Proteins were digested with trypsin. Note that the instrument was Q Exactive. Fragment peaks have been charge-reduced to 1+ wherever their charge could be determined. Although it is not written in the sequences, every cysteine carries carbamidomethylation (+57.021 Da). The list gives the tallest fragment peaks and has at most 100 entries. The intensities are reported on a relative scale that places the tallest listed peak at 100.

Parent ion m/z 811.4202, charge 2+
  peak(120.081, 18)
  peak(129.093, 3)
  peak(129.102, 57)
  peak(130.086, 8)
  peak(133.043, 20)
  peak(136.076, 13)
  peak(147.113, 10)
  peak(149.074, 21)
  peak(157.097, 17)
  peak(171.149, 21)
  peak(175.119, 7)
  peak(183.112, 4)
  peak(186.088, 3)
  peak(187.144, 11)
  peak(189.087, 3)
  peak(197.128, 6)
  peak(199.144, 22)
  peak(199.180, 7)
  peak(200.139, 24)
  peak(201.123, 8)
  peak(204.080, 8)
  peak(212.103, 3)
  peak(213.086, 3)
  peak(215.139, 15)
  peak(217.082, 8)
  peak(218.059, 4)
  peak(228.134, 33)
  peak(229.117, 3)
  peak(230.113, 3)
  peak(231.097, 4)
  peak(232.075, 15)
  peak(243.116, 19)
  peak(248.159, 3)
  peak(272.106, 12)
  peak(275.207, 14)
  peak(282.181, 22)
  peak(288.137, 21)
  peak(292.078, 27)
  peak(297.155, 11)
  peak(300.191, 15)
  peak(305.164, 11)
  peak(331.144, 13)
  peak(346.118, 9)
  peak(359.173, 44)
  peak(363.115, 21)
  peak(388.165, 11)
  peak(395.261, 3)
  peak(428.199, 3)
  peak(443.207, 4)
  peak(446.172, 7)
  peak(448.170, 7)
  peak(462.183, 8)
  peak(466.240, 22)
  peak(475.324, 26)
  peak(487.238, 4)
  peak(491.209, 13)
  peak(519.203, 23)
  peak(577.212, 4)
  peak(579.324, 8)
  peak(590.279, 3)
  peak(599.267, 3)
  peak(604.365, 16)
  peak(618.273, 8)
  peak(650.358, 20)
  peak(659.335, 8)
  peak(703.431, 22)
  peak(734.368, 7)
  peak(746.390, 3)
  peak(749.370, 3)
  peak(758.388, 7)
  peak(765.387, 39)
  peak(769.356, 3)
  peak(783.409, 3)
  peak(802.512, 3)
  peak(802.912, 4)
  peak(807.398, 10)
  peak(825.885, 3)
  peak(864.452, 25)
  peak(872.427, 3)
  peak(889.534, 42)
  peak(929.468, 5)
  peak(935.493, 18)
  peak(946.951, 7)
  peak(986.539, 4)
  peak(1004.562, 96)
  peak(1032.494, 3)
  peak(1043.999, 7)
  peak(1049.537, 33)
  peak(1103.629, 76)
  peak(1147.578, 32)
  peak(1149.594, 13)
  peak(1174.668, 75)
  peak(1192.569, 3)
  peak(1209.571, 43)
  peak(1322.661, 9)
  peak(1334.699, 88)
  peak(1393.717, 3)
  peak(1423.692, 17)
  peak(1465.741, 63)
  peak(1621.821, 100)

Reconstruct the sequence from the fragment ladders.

The neutral mass is 1620.826 Da for the 2+ precursor at m/z 811.4202.

Reading the y ions from the C-terminus, with water plus a proton (19.018) as the start:
y1 147.113: +128.095 = K
y2 275.207: +128.094 = K
y4 475.324: +200.117 = a gap that may be L/I + S, or T + V (this step gives no order)
y5 604.365: +129.041 = E
y6 703.431: +99.066 = V
y8 889.534: +186.103 = a gap that may be S + V (this step gives no order)
y9 1004.562: +115.028 = D
y10 1103.629: +99.067 = V
y11 1174.668: +71.039 = A
y12 1334.699: +160.031 = C(+57.02)
y13 1465.741: +131.042 = M
Gap between the last y ion and the whole peptide (MH+): 156.09 = a gap that may be R, or G + V (this step gives no order)

Take a proton (1.007) as the start and read the b series from the N-terminus:
b? 157.097: +156.090 = a gap that may be R, or G + V (this step gives no order)
b? 288.137: +131.040 = M
b? 448.170: +160.033 = C(+57.02)
b? 519.203: +71.033 = A
b? 618.273: +99.070 = V

What the steps support is <gap 156.090>MCAVD<gap 186.103>VE<gap 200.117>KK; they leave the rest open.

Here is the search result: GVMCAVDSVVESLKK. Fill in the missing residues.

GV weighs 156.090, for the gap of 156.090.
SV weighs 186.100, for the gap of 186.103.
SL weighs 200.116, for the gap of 200.117.
The peptide's calculated mass is 1620.822 Da.

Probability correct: 0.99
Annotated peaks:
129.10 → a2
130.09 → y1-NH3
133.04 → imm. C(cam)
147.11 → y1
157.10 → b2
171.15 → int(VV-CO)
183.11 → int(SL-H2O)
189.09 → int(ES-CO)
199.14 → int(VV)
201.12 → int(SL)
204.08 → int(CA-CO)
217.08 → int(ES)
229.12 → int(VE)
232.08 → int(CA)
275.21 → y2
288.14 → b3
292.08 → int(MC)
331.14 → int(CAV)
363.12 → int(MCA)
446.17 → int(CAVD)
448.17 → b4
462.18 → int(VMCA)
475.32 → y4
491.21 → a5
519.20 → b5
579.32 → y11-NH3^2
590.28 → a6
604.37 → y5
618.27 → b6
659.34 → y12-NH3^2
703.43 → y6
889.53 → y8
1004.56 → y9
1103.63 → y10
1174.67 → y11
1334.70 → y12
1465.74 → y13
1621.82 → precursor